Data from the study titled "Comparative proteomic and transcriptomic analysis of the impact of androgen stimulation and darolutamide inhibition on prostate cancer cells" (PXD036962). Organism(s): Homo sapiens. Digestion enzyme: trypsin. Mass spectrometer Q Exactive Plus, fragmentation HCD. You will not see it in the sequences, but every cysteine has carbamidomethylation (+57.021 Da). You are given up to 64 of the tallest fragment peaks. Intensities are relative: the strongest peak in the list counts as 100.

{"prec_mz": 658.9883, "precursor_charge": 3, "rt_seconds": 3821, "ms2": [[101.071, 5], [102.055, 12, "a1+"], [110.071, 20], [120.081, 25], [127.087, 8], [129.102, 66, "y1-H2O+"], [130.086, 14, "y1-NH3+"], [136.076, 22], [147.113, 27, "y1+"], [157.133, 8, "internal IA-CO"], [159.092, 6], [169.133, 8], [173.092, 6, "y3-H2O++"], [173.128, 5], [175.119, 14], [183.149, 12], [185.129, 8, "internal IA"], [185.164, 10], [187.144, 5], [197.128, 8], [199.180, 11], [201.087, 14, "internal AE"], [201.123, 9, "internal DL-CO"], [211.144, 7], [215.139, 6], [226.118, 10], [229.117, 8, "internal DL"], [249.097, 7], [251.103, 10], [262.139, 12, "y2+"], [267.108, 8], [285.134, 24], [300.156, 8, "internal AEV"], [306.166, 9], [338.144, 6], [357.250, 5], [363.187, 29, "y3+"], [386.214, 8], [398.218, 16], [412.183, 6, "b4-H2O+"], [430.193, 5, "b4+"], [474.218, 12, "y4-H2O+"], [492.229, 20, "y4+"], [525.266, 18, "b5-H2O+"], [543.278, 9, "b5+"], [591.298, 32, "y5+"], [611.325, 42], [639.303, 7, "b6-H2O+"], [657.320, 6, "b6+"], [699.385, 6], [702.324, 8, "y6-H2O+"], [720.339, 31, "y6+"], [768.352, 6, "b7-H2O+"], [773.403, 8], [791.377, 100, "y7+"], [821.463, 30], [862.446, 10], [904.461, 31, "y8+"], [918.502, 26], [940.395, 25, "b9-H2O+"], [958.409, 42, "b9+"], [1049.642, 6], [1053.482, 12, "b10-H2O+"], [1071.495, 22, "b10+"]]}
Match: EGDKINEGDLIAEVETDK
Conf.: 0.99
Modified residues: none
Molecular formula: C82H135N21O35
Calculated monoisotopic mass: 1973.9429 Da
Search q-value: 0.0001
From protein: Dihydrolipoyllysine-residue acetyltransferase component of pyruvate dehydrogenase complex, mitochondrial (DLAT, P10515)
Residues the ladder does not order: E1-K4, E7-D9